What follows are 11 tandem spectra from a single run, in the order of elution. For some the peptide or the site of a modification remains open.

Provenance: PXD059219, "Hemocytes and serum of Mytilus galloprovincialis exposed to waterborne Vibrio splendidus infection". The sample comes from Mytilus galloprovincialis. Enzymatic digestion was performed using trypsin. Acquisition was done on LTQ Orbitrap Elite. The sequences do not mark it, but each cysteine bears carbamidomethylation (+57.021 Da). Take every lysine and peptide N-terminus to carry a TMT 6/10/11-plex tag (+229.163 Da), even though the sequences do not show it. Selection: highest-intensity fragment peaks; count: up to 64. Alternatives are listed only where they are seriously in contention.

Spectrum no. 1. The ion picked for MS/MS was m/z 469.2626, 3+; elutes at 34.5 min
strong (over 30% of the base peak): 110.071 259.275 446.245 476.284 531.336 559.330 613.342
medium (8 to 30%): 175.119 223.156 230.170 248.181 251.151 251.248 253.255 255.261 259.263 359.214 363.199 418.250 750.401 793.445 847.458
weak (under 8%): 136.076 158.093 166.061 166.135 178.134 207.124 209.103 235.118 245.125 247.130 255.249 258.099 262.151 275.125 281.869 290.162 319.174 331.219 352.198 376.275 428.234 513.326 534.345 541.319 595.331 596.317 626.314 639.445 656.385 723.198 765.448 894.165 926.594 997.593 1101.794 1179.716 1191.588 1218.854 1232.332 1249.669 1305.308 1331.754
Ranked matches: {"ESIPHHITSR": "99%"}
Calculated monoisotopic mass: 1404.7677 Da
Precursor mass error: -1.2 ppm
Intensity explained: 76%
Backbone bonds with an ion: 9 of 9
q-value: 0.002
Fragment assignments:
- immonium H, 110.071
- y1-NH3, 158.093
- y1, 175.119
- internal PH-CO, 207.124
- internal HI-CO, 223.156
- tag ion, 230.170
- internal PH, 235.118
- y2-NH3, 245.125
- internal HH-CO, 247.130
- internal HI, 251.151
- y2, 262.151
- internal HH, 275.125
- a1, 331.219
- internal HIT, 352.198
- b1, 359.214
- y3, 363.199
- a2, 418.250
- b2-H2O, 428.234
- b2, 446.245
- y4, 476.284
- a3, 531.336
- b3-H2O, 541.319
- b3, 559.330
- y5-H2O, 595.331
- y5-NH3, 596.317
- y5, 613.342
- b4, 656.385
- y6, 750.401
- a5, 765.448
- b5, 793.445
- y7, 847.458

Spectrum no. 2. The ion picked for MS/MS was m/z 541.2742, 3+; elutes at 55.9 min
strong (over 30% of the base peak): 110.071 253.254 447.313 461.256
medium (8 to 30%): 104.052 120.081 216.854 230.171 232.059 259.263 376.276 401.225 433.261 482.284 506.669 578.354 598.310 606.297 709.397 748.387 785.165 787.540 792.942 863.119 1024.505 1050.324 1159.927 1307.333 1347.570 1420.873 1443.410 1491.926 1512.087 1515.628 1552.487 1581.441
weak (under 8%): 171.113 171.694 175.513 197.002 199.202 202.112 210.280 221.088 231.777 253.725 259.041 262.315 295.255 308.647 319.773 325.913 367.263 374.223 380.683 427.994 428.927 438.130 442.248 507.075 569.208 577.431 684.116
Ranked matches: {"GSSHDAEMMAK": "90%"}
Calculated monoisotopic mass: 1620.8006 Da
Precursor mass error: +0.1 ppm
Intensity explained: 38%
Backbone bonds with an ion: 7 of 10
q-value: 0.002
Fragment assignments:
- immonium M, 104.052
- immonium H, 110.071
- tag ion, 230.171
- b2, 374.223
- y1, 376.276
- a3, 433.261
- y2, 447.313
- b3, 461.256
- y3, 578.354
- b4, 598.310
- y4, 709.397
- y7, 1024.505

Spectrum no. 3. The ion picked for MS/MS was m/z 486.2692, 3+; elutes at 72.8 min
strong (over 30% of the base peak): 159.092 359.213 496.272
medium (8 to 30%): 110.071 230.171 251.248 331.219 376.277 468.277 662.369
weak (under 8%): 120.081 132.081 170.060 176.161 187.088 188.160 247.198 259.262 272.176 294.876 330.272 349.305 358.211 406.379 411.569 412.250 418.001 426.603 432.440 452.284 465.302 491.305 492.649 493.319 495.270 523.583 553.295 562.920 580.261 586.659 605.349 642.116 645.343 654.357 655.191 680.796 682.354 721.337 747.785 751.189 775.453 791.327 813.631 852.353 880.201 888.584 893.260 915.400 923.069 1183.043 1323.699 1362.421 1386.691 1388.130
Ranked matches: {"EHWLGNDK": "95%"}
Calculated monoisotopic mass: 1455.7876 Da
Precursor mass error: -1.3 ppm
Intensity explained: 77%
Backbone bonds with an ion: 7 of 7
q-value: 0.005
Fragment assignments:
- immonium H, 110.071
- immonium W, 159.092
- tag ion, 230.171
- a1, 331.219
- b1, 359.213
- y1, 376.277
- a2, 468.277
- y2, 491.305
- b2, 496.272
- y3, 605.349
- y4-NH3, 645.343
- a3, 654.357
- y4, 662.369
- b3, 682.354
- y5, 775.453

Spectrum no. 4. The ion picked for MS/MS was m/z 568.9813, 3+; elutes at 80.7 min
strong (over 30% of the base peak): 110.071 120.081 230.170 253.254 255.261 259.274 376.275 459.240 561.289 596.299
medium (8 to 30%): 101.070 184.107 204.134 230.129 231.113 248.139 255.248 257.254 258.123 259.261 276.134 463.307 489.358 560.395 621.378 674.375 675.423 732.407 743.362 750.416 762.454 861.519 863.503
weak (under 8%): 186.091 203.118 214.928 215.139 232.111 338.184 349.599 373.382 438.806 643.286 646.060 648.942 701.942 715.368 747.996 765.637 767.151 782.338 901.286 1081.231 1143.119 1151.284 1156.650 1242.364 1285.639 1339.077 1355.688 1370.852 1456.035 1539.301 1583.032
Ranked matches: {"DNHFVIESASK": "95%"}
Calculated monoisotopic mass: 1703.9248 Da
Precursor mass error: -1.6 ppm
Intensity explained: 35%
Backbone bonds with an ion: 8 of 10
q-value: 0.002
Fragment assignments:
- immonium H, 110.071
- immonium F, 120.081
- tag ion, 230.170
- y1, 376.275
- b2, 459.240
- y2, 463.307
- b3, 596.299
- y4, 621.378
- a4, 715.368
- y5-H2O, 732.407
- b4, 743.362
- y5, 750.416
- y6, 863.503

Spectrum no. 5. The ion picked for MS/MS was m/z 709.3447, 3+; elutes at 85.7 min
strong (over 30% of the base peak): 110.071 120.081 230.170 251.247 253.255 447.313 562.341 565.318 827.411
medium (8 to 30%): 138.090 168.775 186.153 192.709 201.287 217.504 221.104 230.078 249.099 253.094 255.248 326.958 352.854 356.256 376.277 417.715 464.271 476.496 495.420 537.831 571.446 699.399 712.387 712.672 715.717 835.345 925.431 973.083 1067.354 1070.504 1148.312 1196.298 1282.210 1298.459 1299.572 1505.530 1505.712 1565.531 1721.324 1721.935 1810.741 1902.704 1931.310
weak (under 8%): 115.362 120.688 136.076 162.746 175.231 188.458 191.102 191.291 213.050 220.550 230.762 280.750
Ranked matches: {"FSTFDQDNDQHDAK": "99%"}
Calculated monoisotopic mass: 2125.0118 Da
Precursor mass error: +0.2 ppm
Intensity explained: 51%
Backbone bonds with an ion: 10 of 13
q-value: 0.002
Fragment assignments:
- immonium H, 110.071
- immonium F, 120.081
- internal DN, 230.078
- tag ion, 230.170
- internal HD, 253.094
- y1, 376.277
- y2, 447.313
- b2, 464.271
- y3, 562.341
- b3, 565.318
- y4, 699.399
- b4, 712.387
- b5, 827.411
- b7, 1070.504
- b9, 1299.572

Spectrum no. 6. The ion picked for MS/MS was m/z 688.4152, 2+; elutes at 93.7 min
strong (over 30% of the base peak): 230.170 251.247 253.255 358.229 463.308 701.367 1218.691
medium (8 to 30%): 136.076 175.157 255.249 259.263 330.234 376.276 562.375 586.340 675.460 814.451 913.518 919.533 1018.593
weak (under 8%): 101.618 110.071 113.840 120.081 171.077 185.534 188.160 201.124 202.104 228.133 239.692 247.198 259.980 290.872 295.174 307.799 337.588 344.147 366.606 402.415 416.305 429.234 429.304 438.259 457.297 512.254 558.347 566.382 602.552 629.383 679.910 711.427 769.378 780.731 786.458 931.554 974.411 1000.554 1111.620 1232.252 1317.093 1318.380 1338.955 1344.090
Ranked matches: {"QVEDIVSK": "90%"}
Calculated monoisotopic mass: 1374.8124 Da
Precursor mass error: +2.5 ppm
Intensity explained: 52%
Backbone bonds with an ion: 7 of 7
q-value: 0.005
Fragment assignments:
- tag ion, 230.170
- a1, 330.234
- internal VED, 344.147
- b1, 358.229
- y1, 376.276
- a2, 429.304
- b2, 457.297
- y2, 463.308
- a3, 558.347
- y3, 562.375
- b3, 586.340
- y4, 675.460
- b4, 701.367
- a5, 786.458
- b5, 814.451
- b6, 913.518
- y6, 919.533
- b7, 1000.554
- y7, 1018.593

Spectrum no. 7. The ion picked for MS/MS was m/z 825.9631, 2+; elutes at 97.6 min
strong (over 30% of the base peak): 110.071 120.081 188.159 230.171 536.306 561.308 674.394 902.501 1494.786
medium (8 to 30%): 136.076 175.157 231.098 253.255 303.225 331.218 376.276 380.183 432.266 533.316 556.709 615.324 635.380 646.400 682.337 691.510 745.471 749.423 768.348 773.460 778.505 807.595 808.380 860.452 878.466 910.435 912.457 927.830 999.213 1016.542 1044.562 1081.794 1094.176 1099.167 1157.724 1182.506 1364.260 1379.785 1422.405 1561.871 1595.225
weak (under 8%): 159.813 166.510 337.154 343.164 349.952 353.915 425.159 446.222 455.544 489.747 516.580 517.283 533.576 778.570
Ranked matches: {"TTELVENVCK": "99%"}
Calculated monoisotopic mass: 1649.9064 Da
Precursor mass error: +3.2 ppm
Intensity explained: 48%
Backbone bonds with an ion: 9 of 9
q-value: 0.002
Fragment assignments:
- tag ion, 230.171
- a1, 303.225
- b1, 331.218
- internal VEN, 343.164
- y1, 376.276
- b2, 432.266
- a3, 533.316
- y2, 536.306
- b3, 561.308
- y3, 635.380
- a4, 646.400
- b4, 674.394
- a5, 745.471
- y4, 749.423
- b5, 773.460
- y5-H2O, 860.452
- y5, 878.466
- b6, 902.501
- b7, 1016.542

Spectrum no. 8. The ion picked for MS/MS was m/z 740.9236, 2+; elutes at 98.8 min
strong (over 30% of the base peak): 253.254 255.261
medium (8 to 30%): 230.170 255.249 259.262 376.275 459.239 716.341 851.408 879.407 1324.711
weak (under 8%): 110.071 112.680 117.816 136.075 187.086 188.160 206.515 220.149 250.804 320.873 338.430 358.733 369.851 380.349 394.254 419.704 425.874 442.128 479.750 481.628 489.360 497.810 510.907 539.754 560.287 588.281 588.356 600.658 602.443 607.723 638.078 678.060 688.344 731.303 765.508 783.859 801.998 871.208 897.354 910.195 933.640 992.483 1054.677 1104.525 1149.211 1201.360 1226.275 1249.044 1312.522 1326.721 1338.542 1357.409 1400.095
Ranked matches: {"GGDEQYLLK": "90%"}
Calculated monoisotopic mass: 1479.8339 Da
Precursor mass error: -0.8 ppm
Intensity explained: 30%
Backbone bonds with an ion: 6 of 8
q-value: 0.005
Fragment assignments:
- immonium Y, 136.075
- tag ion, 230.170
- y1, 376.275
- b3, 459.239
- y2, 489.360
- a4, 560.287
- b4, 588.281
- y3, 602.443
- a5, 688.344
- b5, 716.341
- y4, 765.508
- a6, 851.408
- b6, 879.407
- b7, 992.483

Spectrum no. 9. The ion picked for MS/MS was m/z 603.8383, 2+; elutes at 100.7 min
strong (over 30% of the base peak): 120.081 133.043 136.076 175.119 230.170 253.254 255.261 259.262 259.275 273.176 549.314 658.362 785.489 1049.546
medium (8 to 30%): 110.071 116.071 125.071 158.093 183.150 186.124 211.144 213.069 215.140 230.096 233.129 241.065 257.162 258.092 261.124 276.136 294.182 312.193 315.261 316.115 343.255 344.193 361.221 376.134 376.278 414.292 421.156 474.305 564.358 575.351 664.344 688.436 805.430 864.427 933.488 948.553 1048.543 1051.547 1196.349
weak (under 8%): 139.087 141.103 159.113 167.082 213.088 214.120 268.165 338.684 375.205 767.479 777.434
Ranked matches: {"IAEDFQVR": "95%"}
Calculated monoisotopic mass: 1205.6607 Da
Precursor mass error: +1.1 ppm
Intensity explained: 28%
Backbone bonds with an ion: 7 of 7
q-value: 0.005
Fragment assignments:
- immonium F, 120.081
- y1-NH3, 158.093
- y1, 175.119
- tag ion, 230.170
- y2-NH3, 257.162
- a1, 315.261
- internal AED, 316.115
- b1, 343.255
- internal FQV, 375.205
- b2, 414.292
- y4, 549.314
- b4, 658.362
- y5, 664.344
- a5, 777.434
- b5, 805.430
- y7, 864.427
- b6, 933.488

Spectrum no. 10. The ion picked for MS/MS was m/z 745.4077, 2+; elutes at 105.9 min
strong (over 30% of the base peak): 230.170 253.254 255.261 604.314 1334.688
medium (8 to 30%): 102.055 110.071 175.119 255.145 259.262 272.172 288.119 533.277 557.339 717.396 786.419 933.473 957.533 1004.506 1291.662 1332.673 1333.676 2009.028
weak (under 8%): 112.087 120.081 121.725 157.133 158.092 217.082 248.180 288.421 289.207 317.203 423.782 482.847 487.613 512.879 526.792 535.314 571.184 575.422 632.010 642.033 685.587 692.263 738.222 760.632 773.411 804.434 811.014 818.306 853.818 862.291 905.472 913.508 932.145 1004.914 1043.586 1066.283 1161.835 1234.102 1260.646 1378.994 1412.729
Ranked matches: {"STDAISEALTPR": "99%"}
Calculated monoisotopic mass: 1488.7987 Da
Precursor mass error: +1.5 ppm
Intensity explained: 41%
Backbone bonds with an ion: 9 of 11
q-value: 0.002
Fragment assignments:
- immonium E, 102.055
- immonium R-NH3, 112.087
- y1-NH3, 158.092
- y1, 175.119
- tag ion, 230.170
- y2-NH3, 255.145
- y2, 272.172
- internal TDA, 288.119
- a1, 289.207
- b1, 317.203
- b3, 533.277
- y5, 557.339
- b4, 604.314
- b5, 717.396
- y7, 773.411
- b6-H2O, 786.419
- b6, 804.434
- a7, 905.472
- b7, 933.473
- y9, 957.533
- b8, 1004.506

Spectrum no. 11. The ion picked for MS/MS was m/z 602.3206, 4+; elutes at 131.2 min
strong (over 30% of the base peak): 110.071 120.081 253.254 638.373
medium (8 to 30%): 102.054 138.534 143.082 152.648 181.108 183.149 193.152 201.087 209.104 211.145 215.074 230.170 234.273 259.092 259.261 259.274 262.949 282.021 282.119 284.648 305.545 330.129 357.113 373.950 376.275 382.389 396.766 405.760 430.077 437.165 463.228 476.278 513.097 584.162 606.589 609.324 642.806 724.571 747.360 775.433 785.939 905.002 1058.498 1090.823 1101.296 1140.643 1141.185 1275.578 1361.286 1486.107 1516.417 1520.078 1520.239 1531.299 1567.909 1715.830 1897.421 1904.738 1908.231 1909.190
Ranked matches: unidentified